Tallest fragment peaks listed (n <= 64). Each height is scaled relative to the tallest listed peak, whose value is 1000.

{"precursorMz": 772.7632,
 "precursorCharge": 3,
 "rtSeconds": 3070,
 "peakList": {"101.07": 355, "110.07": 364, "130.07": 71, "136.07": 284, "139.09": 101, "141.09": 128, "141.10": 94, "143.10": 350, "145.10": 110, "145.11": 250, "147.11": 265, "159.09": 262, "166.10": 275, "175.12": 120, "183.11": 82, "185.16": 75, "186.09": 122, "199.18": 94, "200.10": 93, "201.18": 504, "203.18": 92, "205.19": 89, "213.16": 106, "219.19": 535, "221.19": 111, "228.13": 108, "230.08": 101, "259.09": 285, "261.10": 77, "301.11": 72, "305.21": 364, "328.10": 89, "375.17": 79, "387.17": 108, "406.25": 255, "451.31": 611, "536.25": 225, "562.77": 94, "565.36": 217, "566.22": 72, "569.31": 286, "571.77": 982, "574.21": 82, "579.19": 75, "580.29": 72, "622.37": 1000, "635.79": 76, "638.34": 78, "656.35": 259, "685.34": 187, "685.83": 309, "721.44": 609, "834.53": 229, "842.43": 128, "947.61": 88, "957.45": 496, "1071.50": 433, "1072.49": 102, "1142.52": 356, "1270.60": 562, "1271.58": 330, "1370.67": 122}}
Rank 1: [+304.2054]-TYSWDNAQVLLVGNK[+304.2054] (0.50); or [+304.2054]-TYSWDNAQVILVGNK[+304.2054] (0.50)
The I/L forms fit the peaks equally well.
Precursor neutral mass: 2315.268 Da
Marked peaks under the best match: Imm-Q = 101.07 | Imm-Y = 136.07 | Imm-W = 159.09 | internal VL-CO = 185.16 | internal NA = 186.09 | internal VL = 213.16 | internal QV = 228.13 | internal DN = 230.08 | internal DNA = 301.11 | intact tag = 305.21 | b1 = 406.25 | y1 = 451.31 | y2 = 565.36 | b2 = 569.31 | y3 = 622.37 | b3-H2O = 638.34 | b3 = 656.35 | y4 = 721.44 | y5 = 834.53 | b4 = 842.43 | y6 = 947.61 | b5 = 957.45 | b6 = 1071.50 | b7 = 1142.52 | b8 = 1270.60

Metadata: Protease for the digest: trypsin. The mass spectrometer used for acquisition was Q Exactive.